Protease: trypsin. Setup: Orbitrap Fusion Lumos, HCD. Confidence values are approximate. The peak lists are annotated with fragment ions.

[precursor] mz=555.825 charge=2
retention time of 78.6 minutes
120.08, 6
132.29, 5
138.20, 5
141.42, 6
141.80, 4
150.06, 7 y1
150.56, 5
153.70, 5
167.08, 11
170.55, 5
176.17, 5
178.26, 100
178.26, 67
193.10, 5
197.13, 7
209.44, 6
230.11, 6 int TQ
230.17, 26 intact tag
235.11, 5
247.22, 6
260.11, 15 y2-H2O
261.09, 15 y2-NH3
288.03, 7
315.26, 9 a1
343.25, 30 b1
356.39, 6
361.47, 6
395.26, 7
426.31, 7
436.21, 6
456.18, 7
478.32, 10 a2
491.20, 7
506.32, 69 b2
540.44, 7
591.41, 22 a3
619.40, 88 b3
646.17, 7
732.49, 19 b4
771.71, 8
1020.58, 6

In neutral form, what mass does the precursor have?
Neutral mass = 2 × (m/z − 1.00728) = 1109.635 Da.

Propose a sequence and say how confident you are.
1. [TMT6plex]-LYLLTQM - 0.95